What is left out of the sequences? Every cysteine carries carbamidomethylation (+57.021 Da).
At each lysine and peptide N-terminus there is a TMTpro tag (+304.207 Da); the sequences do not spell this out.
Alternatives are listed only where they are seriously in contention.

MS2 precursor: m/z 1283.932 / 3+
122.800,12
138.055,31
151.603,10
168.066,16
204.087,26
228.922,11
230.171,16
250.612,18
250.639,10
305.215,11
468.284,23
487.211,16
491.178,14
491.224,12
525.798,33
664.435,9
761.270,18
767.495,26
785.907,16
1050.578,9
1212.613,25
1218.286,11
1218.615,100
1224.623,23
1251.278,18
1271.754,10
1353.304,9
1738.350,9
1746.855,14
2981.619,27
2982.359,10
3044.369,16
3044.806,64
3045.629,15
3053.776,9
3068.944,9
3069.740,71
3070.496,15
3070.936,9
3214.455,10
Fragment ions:
ion	m/z
y(3) +VNK	664.435
y(5)²⁺ +RD	468.284
y(6) +D	1050.578
y(6)²⁺	525.798
y(10)²⁺	785.907
b(6)	1271.754
p-H3PO4³⁺	1251.278
cleaved tag	305.215
Proposed peptide: KNTFTAWS(+79.97)EEDS(+79.97)DYEIDDRDVNK
Probability: 0.40
Competing matches: other (0.60)

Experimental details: Species sampled: Mus musculus. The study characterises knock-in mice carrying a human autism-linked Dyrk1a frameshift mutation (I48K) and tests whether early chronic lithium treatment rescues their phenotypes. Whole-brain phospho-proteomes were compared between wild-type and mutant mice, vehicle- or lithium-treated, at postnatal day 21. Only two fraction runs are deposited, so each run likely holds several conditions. Whole brains snap-frozen, trypsin-digested, fractionated by solid-phase extraction; phosphopeptides enriched by site-specific antibody immunoaffinity (protein A beads); LC-MS/MS on Orbitrap Fusion. Sample details: material: whole brain; time: postnatal day 21; extract: phosphopeptide immunoaffinity enrichment. For digestion, trypsin was used. How were the spectra acquired? On Orbitrap Fusion, using HCD.